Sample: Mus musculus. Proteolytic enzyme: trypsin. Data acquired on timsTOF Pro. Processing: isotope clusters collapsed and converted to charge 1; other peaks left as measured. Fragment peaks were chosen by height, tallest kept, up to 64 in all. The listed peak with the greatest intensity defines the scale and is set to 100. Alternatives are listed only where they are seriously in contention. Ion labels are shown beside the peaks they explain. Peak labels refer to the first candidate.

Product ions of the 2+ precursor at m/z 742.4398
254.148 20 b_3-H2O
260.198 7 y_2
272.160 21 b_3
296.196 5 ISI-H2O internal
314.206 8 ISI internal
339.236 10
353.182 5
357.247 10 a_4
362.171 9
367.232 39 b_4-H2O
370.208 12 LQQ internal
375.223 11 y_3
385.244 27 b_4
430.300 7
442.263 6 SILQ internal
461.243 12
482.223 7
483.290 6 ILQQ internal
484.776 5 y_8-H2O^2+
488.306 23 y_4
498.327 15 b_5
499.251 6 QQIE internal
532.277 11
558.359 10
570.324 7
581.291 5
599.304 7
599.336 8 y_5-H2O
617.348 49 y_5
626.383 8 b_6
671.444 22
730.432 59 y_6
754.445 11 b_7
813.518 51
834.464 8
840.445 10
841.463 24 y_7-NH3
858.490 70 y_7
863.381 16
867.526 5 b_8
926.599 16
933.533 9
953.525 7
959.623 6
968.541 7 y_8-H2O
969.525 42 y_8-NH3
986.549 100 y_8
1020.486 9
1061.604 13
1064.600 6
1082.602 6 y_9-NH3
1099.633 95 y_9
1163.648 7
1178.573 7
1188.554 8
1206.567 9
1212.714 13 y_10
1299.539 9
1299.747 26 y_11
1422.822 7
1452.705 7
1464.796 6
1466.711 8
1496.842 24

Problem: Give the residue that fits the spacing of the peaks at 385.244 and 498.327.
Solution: Taking the difference yields 113.083, in agreement with leucine or isoleucine (L/I), residue mass 113.084.

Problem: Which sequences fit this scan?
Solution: AISILQQIELDLK, very strong

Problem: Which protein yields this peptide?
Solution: Eukaryotic initiation factor 4A-I (Eif4a1, P60843), residues 87 to 99.

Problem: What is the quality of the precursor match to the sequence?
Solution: Compared with the calculated m/z (742.4401), the error amounts to -0.5 ppm.

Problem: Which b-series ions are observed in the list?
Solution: b3, b4, b5, b6, b7 and b8.

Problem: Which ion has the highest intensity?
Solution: The annotation at m/z 986.549 is y_8, which stands for the last 8 residues (QQIELDLK), charge 1+.